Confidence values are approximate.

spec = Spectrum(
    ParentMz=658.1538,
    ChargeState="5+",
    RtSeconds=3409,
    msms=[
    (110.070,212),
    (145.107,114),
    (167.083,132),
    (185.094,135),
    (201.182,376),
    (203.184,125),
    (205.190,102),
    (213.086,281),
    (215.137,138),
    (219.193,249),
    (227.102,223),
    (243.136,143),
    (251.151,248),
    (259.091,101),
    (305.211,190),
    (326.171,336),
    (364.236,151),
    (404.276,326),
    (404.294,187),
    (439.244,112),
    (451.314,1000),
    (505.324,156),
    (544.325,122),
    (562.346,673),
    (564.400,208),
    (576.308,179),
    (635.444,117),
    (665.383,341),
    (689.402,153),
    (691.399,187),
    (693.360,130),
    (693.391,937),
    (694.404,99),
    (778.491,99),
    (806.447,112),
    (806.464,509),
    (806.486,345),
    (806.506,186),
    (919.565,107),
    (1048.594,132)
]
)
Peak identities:
m/z 451.31: y(1) +K(itraq8)
m/z 564.40: y(2) +L
m/z 635.44: y(3) +A
m/z 404.28: b(1) +(itraq8)-V
m/z 505.32: b(2) +T
m/z 562.35: b(3) +G
m/z 693.39: b(4) +M
m/z 806.46: b(5) +L
m/z 919.57: b(6) +L
m/z 1048.59: b(7) +E
m/z 544.33: b(3)-18
m/z 213.09: int. PD
m/z 227.10: int. PE
m/z 251.15: int. LH
m/z 326.17: int. PEV
m/z 576.31: int. PEVLH
m/z 110.07: Imm-H
m/z 305.21: whole tag
Candidate: (itraq8)-VTGMLLEMDQPEVLHLIESPDALK(itraq8)
Chance of being right: 0.90
PTMs: an iTRAQ 8-plex tag on the N-terminus and an iTRAQ 8-plex tag on K24
Calculated mass: 3285.7814 Da
Intensity explained: 62%
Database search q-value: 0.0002
Neutral mass: 3285.733 Da
Order taken from the database: M8-D21

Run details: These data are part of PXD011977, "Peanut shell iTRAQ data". The origin of the sample is Arachis hypogaea. Conditions of this sample: run type: fraction series; material: shell; extract: high-pH reversed-phase peptide fraction; itraq channels: mixed treatment conditions. The digestion used trypsin. Instrument = TripleTOF 5600.